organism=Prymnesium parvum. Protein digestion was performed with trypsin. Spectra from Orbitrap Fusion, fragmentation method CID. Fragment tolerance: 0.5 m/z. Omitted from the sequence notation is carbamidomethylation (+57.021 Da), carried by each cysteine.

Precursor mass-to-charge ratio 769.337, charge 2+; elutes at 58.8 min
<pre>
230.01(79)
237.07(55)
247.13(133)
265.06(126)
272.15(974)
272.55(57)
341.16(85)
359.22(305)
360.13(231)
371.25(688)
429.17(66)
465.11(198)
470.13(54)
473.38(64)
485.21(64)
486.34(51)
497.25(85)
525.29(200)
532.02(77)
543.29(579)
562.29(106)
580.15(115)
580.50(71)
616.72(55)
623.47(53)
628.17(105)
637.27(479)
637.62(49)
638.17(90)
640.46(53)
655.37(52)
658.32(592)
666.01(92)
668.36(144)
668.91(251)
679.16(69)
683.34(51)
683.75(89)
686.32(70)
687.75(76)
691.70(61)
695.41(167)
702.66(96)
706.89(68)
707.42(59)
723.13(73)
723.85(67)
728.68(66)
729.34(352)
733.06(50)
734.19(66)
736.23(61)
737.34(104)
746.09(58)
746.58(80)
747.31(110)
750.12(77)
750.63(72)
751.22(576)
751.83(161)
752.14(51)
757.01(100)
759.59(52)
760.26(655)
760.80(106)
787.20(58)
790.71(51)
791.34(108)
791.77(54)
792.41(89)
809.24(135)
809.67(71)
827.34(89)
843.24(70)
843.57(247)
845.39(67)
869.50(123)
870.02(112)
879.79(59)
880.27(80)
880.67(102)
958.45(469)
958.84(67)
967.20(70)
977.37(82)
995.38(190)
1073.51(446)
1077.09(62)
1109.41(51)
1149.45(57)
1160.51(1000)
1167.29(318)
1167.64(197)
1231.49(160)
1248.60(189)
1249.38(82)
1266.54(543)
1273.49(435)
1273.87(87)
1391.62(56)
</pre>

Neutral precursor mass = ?
That works out to 1536.659 Da: (m/z − 1.00728) × 2.

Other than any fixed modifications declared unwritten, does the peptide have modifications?
Nope.

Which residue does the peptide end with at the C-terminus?
Arginine, written R.

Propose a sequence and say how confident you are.
YTLSDDNADGDVPR (confidence 0.99)

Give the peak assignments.
237.07: a2+
247.13: b2-H2O+
265.06: b2+
272.15: y2+
371.25: y3+
465.11: b4+
525.29: y5-H2O+
543.29: y5+
562.29: b5-H2O+
580.15: b5+
637.27: y12++
658.32: y6+
695.41: b6+
729.34: y7+
760.26: precursor-H2O++
791.34: b7-H2O+
809.24: b7+
880.27: b8+
958.45: y9+
977.37: b9-H2O+
995.38: b9+
1073.51: y10+
1149.45: b11-H2O+
1160.51: y11+
1248.60: b12-H2O+
1266.54: b12+
1273.49: y12+

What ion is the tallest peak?
The m/z 1160.51 peak is y11+, meaning the last 11 residues (SDDNADGDVPR), charge 1+.